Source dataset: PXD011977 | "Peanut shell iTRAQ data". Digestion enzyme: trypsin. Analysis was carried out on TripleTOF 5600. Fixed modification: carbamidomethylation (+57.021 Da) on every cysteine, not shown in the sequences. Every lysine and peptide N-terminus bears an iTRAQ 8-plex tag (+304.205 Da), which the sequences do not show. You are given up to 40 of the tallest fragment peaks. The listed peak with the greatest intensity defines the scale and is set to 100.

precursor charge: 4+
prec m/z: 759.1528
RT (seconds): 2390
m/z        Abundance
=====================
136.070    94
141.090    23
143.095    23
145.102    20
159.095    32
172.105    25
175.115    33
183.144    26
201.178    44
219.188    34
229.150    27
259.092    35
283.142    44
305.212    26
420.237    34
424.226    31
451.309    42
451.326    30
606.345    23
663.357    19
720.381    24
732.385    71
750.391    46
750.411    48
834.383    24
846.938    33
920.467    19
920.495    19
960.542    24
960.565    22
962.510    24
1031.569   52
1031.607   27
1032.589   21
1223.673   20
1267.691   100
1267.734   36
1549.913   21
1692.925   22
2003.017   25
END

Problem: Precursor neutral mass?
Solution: From (m/z − 1.00728) × 4 we get 3032.582 Da.

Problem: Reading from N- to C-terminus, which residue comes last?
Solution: Lysine, K.

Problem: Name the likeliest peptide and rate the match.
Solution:
  DSVGSPIAYFYFDPYSRPSEK, probability 99%

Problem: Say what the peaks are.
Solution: 305.21 is tag ion; 420.24 is b1; 451.33 is y1; 606.35 is b3; 663.36 is b4; 732.39 is b5-H2O; 750.39 is b5; 846.94 is y11²⁺; 920.47 is y12²⁺; 960.54 is b7; 1031.57 is b8; 1267.69 is y8; 2003.02 is y13